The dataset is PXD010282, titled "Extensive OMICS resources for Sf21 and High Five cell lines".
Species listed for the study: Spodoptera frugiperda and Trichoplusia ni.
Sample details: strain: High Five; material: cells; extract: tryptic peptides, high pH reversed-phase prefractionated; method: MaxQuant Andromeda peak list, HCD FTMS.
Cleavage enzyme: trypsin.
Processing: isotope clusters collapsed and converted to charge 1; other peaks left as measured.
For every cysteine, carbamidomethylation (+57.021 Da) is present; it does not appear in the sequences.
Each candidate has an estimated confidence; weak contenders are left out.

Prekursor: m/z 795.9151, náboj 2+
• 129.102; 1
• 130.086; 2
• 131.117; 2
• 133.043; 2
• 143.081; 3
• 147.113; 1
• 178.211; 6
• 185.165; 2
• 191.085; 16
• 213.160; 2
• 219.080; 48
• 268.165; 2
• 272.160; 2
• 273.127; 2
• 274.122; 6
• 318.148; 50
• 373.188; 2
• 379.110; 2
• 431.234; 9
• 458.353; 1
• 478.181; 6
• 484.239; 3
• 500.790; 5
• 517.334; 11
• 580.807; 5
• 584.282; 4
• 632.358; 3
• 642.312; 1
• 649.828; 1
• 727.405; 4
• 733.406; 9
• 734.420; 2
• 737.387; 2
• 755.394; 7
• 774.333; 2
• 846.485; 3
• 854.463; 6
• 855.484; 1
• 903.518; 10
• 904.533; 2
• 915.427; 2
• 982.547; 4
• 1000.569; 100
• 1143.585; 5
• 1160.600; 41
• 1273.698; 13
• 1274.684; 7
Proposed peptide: SMVICPGLTDTGLVK - high
PTMs: only the fixed ones
Precursor mass error: -0.0 ppm
Share of listed intensity explained: 85%
Backbone bonds with an ion: 10 of 14
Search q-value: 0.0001
Residues the ladder does not order: S1-M2, T11-V14
Peak assignments:
1000.569 → y10
318.148 → b3
219.080 → b2
1160.600 → y11
191.085 → a2
1273.698 → y12
517.334 → y5
903.518 → y9
431.234 → b4
733.406 → y7
274.122 → int IC
1143.585 → y11-NH3
500.790 → y10^2+
580.807 → y11^2+
982.547 → y10-H2O
632.358 → y6
484.239 → int PGLTD
846.485 → y8
185.165 → int VI-CO
213.160 → int VI
133.043 → immonium C(cam)
268.165 → int PGL
272.160 → int GLT
130.086 → y1-NH3
129.102 → y1-H2O
147.113 → y1